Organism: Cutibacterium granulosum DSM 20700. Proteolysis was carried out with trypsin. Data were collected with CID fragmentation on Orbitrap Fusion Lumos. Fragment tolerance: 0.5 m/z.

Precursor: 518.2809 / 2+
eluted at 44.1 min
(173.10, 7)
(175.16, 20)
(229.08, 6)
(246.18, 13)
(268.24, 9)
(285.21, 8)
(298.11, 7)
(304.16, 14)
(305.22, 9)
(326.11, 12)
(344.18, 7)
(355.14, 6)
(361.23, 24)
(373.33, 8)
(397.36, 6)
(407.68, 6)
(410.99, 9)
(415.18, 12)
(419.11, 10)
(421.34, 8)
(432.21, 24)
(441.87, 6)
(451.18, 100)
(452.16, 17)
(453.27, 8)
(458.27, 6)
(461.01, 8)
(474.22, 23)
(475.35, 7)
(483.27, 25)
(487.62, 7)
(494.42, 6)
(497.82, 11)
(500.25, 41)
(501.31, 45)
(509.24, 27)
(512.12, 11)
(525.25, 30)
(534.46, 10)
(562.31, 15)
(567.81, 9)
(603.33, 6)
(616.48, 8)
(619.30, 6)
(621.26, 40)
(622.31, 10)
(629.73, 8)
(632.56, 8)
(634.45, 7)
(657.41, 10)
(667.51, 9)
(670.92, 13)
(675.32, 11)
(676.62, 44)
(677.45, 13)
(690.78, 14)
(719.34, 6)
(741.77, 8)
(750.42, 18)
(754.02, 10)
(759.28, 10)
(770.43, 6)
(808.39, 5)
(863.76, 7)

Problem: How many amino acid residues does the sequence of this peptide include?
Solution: The peptide has 9 residues.

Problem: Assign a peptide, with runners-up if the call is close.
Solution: ATIEFIDAR
Probability correct: 0.90

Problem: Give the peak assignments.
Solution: 175.16 -> y1; 246.18 -> y2; 361.23 -> y3; 474.22 -> y4; 621.26 -> y5; 750.42 -> y6; 432.21 -> y7 2+; 173.10 -> b2; 415.18 -> b4; 562.31 -> b5; 675.32 -> b6; 344.18 -> y3-NH3; 603.33 -> y5-H2O; 268.24 -> b3-H2O; 397.36 -> b4-H2O; 657.41 -> b6-H2O; 509.24 -> p-H2O 2+; 475.35 -> y4 iso1; 622.31 -> y5 iso1

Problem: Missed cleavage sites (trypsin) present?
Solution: No site was missed.

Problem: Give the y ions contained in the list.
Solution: y1, y2, y3, y4, y5, y6 and y7.